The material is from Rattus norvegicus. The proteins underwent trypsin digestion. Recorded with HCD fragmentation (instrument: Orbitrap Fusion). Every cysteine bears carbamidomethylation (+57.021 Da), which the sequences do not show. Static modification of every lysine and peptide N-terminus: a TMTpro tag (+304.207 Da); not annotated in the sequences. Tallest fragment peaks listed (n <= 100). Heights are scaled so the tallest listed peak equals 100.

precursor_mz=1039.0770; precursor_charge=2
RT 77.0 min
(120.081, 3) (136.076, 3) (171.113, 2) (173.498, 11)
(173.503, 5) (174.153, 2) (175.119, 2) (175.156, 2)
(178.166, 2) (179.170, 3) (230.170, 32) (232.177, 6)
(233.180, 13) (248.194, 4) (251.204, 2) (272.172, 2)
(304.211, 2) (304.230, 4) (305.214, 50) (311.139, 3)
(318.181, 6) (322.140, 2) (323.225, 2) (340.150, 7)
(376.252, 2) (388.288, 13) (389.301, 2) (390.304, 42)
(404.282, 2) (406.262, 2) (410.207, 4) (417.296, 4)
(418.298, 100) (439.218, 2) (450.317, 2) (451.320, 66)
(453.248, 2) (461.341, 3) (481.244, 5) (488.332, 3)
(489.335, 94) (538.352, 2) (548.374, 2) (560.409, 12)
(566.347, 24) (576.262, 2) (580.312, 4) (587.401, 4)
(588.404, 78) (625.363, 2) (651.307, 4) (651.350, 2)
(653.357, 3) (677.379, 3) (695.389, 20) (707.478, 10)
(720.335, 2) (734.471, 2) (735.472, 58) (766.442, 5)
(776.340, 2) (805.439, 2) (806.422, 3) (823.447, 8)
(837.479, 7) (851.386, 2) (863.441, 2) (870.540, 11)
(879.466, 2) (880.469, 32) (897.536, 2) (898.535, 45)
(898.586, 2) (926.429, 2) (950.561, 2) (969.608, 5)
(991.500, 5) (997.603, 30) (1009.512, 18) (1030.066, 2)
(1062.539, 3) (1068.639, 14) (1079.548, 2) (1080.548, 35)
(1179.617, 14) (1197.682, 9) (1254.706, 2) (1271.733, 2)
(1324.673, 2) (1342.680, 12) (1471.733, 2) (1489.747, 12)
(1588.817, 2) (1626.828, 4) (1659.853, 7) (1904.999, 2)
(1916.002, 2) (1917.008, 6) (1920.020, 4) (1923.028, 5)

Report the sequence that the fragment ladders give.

From precursor m/z 1039.0770 and charge 2+, the neutral mass comes to 2076.139 Da.

y ladder, starting at 19.018 for water plus a proton, read from the C-terminus:
y1 451.320: +432.302 = K(+304.21)
y2 566.347: +115.027 = D
y3 695.389: +129.042 = E
y4 823.447: +128.058 = Q
y5 880.469: +57.022 = G
y6 1009.512: +129.043 = E
y7 1080.548: +71.036 = A
y8 1179.617: +99.069 = V
y9 1342.680: +163.063 = Y
y10 1489.747: +147.067 = F
y11 1588.817: +99.070 = V
y12 1659.853: +71.036 = A
From the final y ion to the whole peptide (MH+): 417.29 = L/I with the terminal +304.21

b series read N-terminus first; origin at a proton (1.007):
b1 418.298: +417.291 = L/I with the terminal +304.21
b2 489.335: +71.037 = A
b3 588.404: +99.069 = V
b4 735.472: +147.068 = F
b5 898.535: +163.063 = Y
b6 997.603: +99.068 = V
b7 1068.639: +71.036 = A
b8 1197.682: +129.043 = E
b9 1254.706: +57.024 = G
b(n) 1626.828: +372.122 = an unread stretch
End of the b ladder to MH+ - H2O: 432.31 = K(+304.21)

The matched peptide reads IAVFYVAEGQEDK and has a calculated mass of 2076.139 Da. The steps do not tell L from I, so the letters chosen there are not shown by the ladders.

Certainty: 0.99
Labelled peaks: 451.320 y1, 566.347 y2, 695.389 y3, 823.447 y4, 880.469 y5, 1009.512 y6, 1080.548 y7, 1179.617 y8, 1342.680 y9, 1489.747 y10, 1588.817 y11, 1659.853 y12, 418.298 b1, 489.335 b2, 588.404 b3, 735.472 b4, 898.535 b5, 997.603 b6, 1068.639 b7, 1197.682 b8, 1254.706 b9, 1626.828 b12, 677.379 y3-18, 805.439 y4-18, 806.422 y4-17, 863.441 y5-17, 991.500 y6-18, 1062.539 y7-18, 1324.673 y9-18, 1471.733 y10-18, 390.304 a1, 461.341 a2, 560.409 a3, 707.478 a4, 870.540 a5, 969.608 a6, 1030.066 precursor-18^2+, 171.113 internal-AV, 311.139 internal-FY, 318.181 internal-AVF, 410.207 internal-VFY, 481.244 internal-AVFY, 120.081 imm(F), 136.076 imm(Y), 305.214 tag ion